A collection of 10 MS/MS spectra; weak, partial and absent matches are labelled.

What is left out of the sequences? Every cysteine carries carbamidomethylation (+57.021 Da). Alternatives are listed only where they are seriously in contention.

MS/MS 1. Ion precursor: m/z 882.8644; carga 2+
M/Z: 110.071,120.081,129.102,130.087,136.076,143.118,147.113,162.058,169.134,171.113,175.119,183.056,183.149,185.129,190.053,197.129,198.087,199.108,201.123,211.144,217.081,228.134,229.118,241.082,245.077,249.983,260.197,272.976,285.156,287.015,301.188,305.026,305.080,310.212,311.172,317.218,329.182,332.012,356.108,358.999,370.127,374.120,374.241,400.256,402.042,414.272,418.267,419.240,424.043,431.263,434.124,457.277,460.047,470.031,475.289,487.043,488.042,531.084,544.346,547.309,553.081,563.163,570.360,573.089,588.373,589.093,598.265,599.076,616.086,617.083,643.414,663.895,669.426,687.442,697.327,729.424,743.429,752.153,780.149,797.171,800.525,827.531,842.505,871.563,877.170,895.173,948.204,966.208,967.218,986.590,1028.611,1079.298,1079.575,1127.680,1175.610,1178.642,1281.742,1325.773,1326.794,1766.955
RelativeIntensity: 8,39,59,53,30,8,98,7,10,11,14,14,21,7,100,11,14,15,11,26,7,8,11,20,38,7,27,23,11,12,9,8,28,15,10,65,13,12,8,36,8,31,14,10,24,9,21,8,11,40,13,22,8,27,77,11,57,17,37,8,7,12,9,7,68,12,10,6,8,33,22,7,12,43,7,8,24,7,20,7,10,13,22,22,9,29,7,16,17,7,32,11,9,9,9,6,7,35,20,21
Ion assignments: none made
First choice: no reliable match

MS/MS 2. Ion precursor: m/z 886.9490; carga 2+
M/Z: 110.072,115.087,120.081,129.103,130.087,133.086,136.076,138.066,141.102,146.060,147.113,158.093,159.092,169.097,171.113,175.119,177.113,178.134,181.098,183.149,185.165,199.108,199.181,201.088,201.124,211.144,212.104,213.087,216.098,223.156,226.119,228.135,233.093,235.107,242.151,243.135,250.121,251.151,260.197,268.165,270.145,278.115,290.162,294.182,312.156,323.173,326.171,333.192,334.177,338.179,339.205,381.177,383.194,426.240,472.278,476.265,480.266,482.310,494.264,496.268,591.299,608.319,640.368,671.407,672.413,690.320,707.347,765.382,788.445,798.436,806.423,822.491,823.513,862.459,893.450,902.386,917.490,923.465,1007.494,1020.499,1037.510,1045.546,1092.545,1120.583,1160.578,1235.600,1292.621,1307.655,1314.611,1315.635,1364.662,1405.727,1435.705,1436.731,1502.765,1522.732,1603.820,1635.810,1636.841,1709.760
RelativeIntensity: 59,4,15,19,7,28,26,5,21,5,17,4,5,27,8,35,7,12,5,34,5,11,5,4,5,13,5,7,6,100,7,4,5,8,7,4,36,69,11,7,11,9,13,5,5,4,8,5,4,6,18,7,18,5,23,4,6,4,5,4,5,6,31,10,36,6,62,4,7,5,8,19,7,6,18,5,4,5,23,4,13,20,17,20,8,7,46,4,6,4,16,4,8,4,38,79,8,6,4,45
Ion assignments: 175.119 y1 +R, 338.179 y2 +Y, 707.347 y6, 806.423 y7 +V, 893.450 y8 +S, 1007.494 y9 +N, 1120.583 y10 +L, 1235.600 y11 +D, 1292.621 y12 +G, 1405.727 y13 +I, 1502.765 y14 +P, 1603.820 y15 +T, 169.097 b2 +AP, 270.145 b3 +T, 158.093 y1-NH3, 690.320 y6-NH3, 141.102 a2, 242.151 a3, 268.165 internal-PIG, 383.194 internal-PIGD, 136.076 Y immonium
First choice: APTPIGDLNSVPNASYR selected as M+1
Reliability: 0.90
Molecular formula: C77H122N22O26 | Matched intensity: 28%

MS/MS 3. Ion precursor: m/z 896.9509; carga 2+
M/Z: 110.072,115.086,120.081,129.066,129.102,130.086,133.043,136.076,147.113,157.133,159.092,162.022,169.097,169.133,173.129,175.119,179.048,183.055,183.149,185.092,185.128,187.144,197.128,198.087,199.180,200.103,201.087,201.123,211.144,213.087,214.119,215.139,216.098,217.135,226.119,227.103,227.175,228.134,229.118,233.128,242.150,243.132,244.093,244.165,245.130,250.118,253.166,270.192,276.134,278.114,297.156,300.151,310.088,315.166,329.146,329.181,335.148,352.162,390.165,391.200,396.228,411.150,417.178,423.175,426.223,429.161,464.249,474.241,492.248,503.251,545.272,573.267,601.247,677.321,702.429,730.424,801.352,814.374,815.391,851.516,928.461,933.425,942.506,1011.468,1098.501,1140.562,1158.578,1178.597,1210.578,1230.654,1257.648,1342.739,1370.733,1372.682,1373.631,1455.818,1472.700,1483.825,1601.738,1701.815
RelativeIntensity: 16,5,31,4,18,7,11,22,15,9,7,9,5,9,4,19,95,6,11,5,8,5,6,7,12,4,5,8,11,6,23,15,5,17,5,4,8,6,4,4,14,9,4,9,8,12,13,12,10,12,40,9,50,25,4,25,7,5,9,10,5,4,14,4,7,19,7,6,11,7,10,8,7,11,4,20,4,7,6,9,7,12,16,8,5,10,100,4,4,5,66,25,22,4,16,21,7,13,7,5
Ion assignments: none made
First choice: unidentified

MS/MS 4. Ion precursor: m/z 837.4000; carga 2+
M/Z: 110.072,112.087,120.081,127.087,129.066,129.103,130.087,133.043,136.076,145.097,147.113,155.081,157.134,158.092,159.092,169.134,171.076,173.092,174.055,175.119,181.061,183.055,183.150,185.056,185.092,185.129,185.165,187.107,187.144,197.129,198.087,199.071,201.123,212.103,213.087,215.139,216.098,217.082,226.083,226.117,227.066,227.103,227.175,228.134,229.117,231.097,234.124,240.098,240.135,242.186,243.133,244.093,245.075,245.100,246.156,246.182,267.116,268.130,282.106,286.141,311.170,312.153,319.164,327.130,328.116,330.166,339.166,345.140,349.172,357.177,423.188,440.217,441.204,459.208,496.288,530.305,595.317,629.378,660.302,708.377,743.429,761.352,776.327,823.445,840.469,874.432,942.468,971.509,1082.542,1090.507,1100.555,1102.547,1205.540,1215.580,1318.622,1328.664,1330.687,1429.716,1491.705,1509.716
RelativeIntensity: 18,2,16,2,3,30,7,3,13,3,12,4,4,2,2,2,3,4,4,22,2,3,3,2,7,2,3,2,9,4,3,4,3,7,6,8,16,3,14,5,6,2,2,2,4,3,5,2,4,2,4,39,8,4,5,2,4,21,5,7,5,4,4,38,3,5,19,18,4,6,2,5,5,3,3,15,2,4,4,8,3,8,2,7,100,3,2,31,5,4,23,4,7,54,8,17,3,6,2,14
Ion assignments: none made
First choice: unknown

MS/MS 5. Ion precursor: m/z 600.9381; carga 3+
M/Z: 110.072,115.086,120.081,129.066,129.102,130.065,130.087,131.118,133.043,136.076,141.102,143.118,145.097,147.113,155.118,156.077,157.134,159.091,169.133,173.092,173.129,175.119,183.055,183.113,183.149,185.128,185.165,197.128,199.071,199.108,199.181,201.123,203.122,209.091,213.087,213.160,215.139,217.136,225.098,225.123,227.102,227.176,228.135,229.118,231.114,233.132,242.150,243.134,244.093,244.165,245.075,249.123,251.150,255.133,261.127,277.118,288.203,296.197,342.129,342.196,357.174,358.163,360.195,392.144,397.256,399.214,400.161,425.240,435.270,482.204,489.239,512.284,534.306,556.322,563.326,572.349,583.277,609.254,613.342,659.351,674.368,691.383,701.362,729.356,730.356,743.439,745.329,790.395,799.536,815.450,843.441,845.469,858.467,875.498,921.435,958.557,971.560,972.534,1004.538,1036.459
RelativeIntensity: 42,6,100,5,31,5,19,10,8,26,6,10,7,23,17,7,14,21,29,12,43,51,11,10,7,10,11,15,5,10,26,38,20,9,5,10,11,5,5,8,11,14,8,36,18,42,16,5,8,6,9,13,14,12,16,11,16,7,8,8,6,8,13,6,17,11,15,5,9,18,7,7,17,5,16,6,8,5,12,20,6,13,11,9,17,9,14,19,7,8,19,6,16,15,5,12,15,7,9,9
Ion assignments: none made
First choice: no confident match

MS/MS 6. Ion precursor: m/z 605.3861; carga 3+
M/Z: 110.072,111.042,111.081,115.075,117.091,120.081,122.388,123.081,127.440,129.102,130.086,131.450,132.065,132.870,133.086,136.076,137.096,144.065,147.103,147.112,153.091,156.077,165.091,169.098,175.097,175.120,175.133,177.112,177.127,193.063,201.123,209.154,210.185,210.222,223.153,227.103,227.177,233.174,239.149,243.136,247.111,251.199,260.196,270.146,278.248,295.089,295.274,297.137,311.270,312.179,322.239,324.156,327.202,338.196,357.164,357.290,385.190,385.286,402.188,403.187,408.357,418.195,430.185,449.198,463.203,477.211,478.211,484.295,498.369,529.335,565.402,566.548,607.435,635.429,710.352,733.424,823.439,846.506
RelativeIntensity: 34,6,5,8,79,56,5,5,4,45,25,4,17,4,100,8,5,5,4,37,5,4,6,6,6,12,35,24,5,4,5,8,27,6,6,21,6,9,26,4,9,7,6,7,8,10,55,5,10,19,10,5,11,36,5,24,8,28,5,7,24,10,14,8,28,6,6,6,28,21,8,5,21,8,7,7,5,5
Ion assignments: none made
First choice: none found

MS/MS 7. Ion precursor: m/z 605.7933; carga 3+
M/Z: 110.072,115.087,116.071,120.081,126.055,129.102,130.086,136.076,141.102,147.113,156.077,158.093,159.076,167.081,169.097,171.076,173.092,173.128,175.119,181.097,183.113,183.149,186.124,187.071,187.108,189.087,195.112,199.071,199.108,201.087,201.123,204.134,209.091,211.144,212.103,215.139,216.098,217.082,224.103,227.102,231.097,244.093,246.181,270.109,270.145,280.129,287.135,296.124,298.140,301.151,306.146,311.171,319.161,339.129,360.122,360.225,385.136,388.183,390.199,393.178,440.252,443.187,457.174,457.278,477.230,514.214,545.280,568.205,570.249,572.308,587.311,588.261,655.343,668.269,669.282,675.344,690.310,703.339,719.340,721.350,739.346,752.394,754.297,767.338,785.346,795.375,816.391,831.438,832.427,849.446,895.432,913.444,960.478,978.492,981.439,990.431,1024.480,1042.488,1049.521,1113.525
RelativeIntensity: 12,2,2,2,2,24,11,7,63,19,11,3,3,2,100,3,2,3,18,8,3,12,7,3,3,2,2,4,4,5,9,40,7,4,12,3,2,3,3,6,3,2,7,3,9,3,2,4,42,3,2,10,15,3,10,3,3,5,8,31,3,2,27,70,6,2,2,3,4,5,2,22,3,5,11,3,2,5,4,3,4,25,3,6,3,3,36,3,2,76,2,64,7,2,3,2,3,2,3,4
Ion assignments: none made
First choice: unassigned

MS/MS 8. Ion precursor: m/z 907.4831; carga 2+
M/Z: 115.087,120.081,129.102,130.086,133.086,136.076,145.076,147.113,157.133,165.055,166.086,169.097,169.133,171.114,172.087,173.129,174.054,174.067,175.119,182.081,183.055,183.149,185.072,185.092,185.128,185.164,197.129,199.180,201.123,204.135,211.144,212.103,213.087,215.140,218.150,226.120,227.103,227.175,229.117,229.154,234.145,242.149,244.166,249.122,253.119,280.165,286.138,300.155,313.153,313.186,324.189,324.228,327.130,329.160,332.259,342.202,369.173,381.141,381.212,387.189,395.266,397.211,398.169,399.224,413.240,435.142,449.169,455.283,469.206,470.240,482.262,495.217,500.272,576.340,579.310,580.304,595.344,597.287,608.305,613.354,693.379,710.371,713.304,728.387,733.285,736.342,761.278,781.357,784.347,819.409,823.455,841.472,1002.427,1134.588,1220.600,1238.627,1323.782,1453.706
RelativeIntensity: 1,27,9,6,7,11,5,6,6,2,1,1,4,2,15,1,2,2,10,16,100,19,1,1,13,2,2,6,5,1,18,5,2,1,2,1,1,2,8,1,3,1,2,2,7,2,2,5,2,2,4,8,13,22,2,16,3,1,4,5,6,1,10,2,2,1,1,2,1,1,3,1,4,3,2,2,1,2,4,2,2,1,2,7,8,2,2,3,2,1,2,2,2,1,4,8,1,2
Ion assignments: none made
First choice: no reliable match

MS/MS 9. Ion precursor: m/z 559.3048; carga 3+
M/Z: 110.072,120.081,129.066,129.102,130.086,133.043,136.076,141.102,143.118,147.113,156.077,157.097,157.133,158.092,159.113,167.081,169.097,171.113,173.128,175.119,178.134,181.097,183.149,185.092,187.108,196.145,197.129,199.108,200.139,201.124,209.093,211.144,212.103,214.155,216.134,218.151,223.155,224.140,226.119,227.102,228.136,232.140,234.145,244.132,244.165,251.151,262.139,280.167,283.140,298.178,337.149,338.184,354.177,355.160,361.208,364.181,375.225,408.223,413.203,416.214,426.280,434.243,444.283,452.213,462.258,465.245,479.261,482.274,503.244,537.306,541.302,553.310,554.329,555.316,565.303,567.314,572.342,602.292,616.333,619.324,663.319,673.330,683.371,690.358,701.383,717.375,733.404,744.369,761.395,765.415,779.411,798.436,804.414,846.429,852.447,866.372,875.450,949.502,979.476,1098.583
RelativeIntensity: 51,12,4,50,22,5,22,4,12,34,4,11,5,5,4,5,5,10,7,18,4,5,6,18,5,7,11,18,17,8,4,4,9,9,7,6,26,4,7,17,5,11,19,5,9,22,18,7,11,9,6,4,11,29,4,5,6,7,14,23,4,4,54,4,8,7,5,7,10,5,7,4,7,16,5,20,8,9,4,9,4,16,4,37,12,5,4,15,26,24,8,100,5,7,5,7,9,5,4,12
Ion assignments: 147.113 y1 +K, 234.145 y2 +S, 444.283 y4 +PL, 572.342 y5 +Q, 701.383 y6 +E, 798.436 y7 +P, 227.102 b2 +EP, 779.411 b8, 129.102 y1-H2O, 130.086 y1-NH3, 216.134 y2-H2O, 554.329 y5-H2O, 555.316 y5-NH3, 683.371 y6-H2O, 209.093 b2-H2O, 408.223 b4-H2O, 619.324 b6-H2O, 690.358 b7-H2O, 761.395 b8-H2O, 479.261 b10-H2O++, 199.108 a2, 553.310 precursor-H2O+++, 280.167 internal-PLS-H2O, 283.140 internal-PNA, 298.178 internal-PLS, 337.149 internal-PEQ-H2O, 354.177 internal-PNAA, 355.160 internal-PEQ, 452.213 internal-PEQP
First choice: EPAKPNAAVPEQPLSK
Reliability: 0.99
Molecular formula: C74H122N20O24 | Matched intensity: 45%

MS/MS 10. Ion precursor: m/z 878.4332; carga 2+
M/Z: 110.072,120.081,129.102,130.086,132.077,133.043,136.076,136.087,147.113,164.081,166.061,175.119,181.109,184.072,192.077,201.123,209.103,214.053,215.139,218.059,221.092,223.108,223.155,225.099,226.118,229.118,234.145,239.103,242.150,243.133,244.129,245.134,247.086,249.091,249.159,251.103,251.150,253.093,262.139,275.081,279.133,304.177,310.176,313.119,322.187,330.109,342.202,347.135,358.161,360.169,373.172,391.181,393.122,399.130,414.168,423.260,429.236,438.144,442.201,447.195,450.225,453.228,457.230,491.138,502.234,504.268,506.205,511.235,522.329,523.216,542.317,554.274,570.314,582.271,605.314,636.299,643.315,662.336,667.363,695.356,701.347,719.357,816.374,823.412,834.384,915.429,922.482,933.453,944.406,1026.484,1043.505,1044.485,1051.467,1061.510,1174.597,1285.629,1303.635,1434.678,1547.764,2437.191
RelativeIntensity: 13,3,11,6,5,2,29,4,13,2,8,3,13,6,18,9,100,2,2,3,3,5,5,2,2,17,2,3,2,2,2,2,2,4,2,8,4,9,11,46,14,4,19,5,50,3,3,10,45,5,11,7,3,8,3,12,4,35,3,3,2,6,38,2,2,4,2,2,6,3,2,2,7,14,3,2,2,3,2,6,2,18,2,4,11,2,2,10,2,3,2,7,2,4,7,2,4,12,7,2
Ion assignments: none made
First choice: none found

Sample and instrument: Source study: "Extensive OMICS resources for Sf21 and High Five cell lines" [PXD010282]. The study's record names Spodoptera frugiperda and Trichoplusia ni. Protein cleavage by trypsin. Fragment peaks have been charge-reduced to 1+ wherever their charge could be determined.